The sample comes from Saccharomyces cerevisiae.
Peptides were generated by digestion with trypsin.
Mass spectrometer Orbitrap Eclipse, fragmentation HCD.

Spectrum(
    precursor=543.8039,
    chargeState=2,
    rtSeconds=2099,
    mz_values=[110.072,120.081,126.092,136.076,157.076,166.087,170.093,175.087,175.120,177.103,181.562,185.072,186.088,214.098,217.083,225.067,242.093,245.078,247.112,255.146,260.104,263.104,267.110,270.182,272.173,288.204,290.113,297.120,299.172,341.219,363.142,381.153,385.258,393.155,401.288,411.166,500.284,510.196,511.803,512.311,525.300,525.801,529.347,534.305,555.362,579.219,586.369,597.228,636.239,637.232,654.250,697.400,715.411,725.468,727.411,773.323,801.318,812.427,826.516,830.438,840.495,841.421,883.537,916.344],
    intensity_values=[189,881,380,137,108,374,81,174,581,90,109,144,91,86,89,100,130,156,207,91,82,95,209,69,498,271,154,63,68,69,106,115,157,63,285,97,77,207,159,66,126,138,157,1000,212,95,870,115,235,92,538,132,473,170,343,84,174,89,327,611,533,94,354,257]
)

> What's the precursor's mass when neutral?
The value is 1085.593 Da, the product of (m/z − 1.00728) and 2.

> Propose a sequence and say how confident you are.
VM(ox)IGK(ac)VEPR
ID confidence: secure
Close rivals: nothing close

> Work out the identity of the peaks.
126.092	imm. K(ac)-NH3
175.120	y1
247.112	b2
255.146	y2-NH3
272.173	y2
500.284	y4
511.803	prec-CH4SO 2+
727.411	y6
840.495	y7
Likely interfering peptide: HENESGFDEGQIIR, charge 3, m/z 544.26; its peaks: b2 267.110, y2 288.204, b3 381.153, y3 401.288, b4 510.196, y4 529.347, y5 586.369, b5 597.228, b6 654.250, y6 715.411, b7 801.318, y7 830.438, b8 916.344